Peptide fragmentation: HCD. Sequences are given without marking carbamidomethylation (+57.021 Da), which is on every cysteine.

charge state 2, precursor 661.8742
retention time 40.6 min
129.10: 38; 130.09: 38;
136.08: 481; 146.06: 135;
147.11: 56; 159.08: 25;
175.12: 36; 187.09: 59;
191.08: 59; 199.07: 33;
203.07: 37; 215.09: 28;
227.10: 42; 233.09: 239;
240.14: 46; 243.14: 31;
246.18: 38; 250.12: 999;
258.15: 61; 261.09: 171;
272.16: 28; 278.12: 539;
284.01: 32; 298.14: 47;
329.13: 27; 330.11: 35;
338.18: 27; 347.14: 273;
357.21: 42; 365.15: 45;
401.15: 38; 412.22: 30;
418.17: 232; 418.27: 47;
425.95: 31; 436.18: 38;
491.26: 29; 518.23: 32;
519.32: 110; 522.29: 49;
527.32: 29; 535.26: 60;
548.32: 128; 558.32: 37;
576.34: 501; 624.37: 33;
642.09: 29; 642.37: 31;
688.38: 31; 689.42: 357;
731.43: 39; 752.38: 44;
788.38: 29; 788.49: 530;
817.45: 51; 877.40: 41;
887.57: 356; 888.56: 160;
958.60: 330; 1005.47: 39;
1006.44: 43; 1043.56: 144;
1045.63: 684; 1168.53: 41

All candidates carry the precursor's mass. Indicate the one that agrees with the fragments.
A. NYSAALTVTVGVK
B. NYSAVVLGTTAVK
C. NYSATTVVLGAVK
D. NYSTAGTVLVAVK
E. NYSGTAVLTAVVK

NYSAVVLGTTAVK (B). b and y ion matches: 8 for A, 14 for B, 8 for C, 6 for D and 6 for E.

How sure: near certain
Annotation:
147.11 y1
246.18 y2
418.27 y4
519.32 y5
576.34 y6
689.42 y7
788.49 y8
887.57 y9
958.60 y10
1045.63 y11
278.12 b2
365.15 b3
436.18 b4
535.26 b5
129.10 y1-H2O
130.09 y1-NH3
558.32 y6-H2O
261.09 b2-NH3
347.14 b3-H2O
418.17 b4-H2O
518.23 b5-NH3
250.12 a2
159.08 internal-SA
240.14 internal-SAV-H2O
258.15 internal-SAV
272.16 internal-LGT
357.21 internal-SAVV
136.08 immonium Y